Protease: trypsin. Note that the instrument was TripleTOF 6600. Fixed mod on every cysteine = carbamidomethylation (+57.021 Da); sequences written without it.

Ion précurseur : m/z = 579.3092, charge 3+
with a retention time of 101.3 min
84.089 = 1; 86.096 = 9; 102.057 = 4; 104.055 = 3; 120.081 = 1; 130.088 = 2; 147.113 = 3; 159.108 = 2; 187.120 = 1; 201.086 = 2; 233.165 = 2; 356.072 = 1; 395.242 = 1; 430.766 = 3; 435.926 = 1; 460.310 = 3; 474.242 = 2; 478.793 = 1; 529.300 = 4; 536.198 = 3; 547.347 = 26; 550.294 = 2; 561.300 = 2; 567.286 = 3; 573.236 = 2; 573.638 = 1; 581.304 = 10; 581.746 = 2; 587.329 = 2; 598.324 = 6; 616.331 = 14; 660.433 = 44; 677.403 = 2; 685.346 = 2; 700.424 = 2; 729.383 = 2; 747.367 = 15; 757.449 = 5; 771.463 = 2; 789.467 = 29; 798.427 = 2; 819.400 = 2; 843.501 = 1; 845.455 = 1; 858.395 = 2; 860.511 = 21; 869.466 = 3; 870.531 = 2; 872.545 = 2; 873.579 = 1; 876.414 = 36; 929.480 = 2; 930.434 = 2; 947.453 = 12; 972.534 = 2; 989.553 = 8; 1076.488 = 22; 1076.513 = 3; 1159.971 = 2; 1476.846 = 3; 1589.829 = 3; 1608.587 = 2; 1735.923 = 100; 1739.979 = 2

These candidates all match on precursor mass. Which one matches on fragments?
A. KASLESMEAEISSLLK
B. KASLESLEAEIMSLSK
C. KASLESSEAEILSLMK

Candidate A, KASLESMEAEISSLLK. Match counts for b and y ions: 16 for A, 5 for B and 4 for C.

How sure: almost certain, 99%
Identified fragments: precursor = 1735.923; y6 = 660.433; b8 = 876.414; y7 = 789.467; y5 = 547.347; b10 = 1076.488; y8 = 860.511; b7 = 747.367; b6 = 616.331; b9 = 947.453; immonium L/I = 86.096; y9 = 989.553; b6-H2O = 598.324; immonium E = 102.057; b5 = 529.300; y1 = 147.113; b15 = 1589.829; y8++ = 430.766; y4 = 460.310; immonium M = 104.055; y7-H2O = 771.463; internal EA = 201.086; b8-H2O = 858.395; b9-NH3 = 930.434; y1-NH3 = 130.088; y9-NH3 = 972.534; y7++ = 395.242; precursor-NH3+++ = 573.638